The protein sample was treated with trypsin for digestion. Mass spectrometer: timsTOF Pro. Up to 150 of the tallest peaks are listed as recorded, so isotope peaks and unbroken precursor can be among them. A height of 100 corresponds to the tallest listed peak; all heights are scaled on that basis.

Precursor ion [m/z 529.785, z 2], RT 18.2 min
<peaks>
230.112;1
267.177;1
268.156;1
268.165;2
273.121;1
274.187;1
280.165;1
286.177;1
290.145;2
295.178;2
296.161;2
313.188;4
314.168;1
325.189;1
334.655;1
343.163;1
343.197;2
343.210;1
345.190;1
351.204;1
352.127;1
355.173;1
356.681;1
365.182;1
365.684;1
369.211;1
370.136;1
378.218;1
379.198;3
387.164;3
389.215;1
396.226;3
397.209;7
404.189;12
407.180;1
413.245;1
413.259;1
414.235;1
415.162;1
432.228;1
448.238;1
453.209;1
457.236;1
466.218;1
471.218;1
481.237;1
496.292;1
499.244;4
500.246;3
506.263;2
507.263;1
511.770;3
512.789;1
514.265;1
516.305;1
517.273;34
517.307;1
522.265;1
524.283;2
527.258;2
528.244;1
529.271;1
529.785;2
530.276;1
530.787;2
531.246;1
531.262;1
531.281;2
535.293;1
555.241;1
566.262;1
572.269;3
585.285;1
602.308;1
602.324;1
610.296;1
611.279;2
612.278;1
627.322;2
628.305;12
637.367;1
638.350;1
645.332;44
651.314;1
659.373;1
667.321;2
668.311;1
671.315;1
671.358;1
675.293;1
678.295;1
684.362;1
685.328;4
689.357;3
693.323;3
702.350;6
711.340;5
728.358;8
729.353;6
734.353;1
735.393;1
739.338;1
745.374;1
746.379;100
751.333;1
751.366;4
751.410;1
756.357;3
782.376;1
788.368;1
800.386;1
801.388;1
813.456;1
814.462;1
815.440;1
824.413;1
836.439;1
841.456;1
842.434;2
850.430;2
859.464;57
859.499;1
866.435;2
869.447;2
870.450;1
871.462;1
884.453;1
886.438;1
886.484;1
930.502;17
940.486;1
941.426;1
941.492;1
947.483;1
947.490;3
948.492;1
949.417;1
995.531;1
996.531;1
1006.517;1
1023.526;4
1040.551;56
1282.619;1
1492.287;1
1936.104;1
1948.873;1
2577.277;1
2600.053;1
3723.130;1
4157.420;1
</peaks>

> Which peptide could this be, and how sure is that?
QAITQLNDR, probability 99%

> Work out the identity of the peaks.
internal TQ 230.112
internal AIT-H2O 268.165
y2-NH3+ 273.121
internal AIT 286.177
y2+ 290.145
b3-H2O+ 295.178
b3-NH3+ 296.161
b3+ 313.188
y5-H2O++ 314.168
internal ITQ-H2O 325.189
internal LND 343.163
internal ITQ 343.197
y6-NH3++ 365.182
y3-NH3+ 387.164
b4-H2O+ 396.226
b4-NH3+ 397.209
y3+ 404.189
b4+ 414.235
internal QLND 471.218
y4+ 517.273
b5-H2O+ 524.283
precursor++ 529.785
y5-H2O+ 627.322
y5-NH3+ 628.305
b6-H2O+ 637.367
b6-NH3+ 638.350
y5+ 645.332
y6+ 746.379
b7-H2O+ 751.410
y7-H2O+ 841.456
y7-NH3+ 842.434
y7+ 859.464
b8-H2O+ 866.435
b8+ 884.453
y8+ 930.502

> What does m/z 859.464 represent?
Ion y7+ is the peak at m/z 859.464: the last 7 residues (ITQLNDR), charge 1+.

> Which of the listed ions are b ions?
b3, b4 and b8.